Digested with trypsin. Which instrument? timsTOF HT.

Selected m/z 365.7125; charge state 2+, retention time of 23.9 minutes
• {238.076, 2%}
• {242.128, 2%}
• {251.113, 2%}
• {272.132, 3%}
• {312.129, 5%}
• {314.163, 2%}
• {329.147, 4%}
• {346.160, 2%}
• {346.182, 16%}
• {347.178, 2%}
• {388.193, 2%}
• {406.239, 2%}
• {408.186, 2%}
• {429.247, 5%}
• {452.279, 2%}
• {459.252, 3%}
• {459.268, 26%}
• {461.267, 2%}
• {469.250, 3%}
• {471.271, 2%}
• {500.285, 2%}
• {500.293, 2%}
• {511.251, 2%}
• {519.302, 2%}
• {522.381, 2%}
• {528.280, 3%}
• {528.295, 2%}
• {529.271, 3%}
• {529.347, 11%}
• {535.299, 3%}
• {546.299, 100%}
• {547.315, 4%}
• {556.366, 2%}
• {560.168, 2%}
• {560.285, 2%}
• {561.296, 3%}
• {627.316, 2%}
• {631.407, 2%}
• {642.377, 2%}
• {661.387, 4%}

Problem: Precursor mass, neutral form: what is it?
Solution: Computed: 729.410 Da. Method: (m/z − 1.00728) × 2.

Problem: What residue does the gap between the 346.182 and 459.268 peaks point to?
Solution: Subtraction gives 113.086, which matches the residue mass of leucine or isoleucine (L/I) (113.084).

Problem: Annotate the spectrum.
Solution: y2-NH3 = 272.132; y3 = 346.182; y4 = 459.268; y5-H2O = 528.295; y5-NH3 = 529.271; y5 = 546.299

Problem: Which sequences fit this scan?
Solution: ALSLGNR, probability 95%

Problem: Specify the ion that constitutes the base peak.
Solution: The annotation at m/z 546.299 is y5, which stands for the last 5 residues (SLGNR), charge 1+.